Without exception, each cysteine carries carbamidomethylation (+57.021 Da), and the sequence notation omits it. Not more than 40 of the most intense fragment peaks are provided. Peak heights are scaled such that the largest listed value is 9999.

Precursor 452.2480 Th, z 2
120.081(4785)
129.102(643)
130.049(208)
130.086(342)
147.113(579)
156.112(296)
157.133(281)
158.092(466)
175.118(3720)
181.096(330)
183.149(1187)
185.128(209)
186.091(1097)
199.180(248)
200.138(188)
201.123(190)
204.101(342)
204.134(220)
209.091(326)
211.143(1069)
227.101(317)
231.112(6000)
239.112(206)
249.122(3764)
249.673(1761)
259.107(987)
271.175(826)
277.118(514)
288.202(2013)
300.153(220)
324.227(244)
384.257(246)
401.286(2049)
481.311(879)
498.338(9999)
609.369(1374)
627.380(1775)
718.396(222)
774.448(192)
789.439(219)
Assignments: {"y1": 175.118, "y2": 288.202, "y3": 401.286, "y4": 498.338, "y4^2+": 249.673, "y5": 627.380, "y6": 774.448, "b2": 277.118, "y1-NH3": 158.092, "y2-NH3": 271.175, "y3-NH3": 384.257, "y4-NH3": 481.311, "y5-H2O": 609.369, "b2-H2O": 259.107, "a2": 249.122, "internal PL-CO": 183.149, "internal EP-H2O": 209.091, "internal PL": 211.143, "internal EP": 227.101, "internal PLL": 324.227, "immonium F": 120.081}
Proposed sequence: EFEPLLR (99%)
Error: -5.2 ppm
Intensity explained: 76%
Bonds covered: 6 of 6
Stretches of unproven order: none

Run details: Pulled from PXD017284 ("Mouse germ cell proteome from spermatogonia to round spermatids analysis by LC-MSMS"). Organism: Mus musculus. Sample conditions: material: male germ cells; fraction: fraction 1. Proteins were proteolysed with trypsin. Run on Q Exactive HF, fragmented with HCD.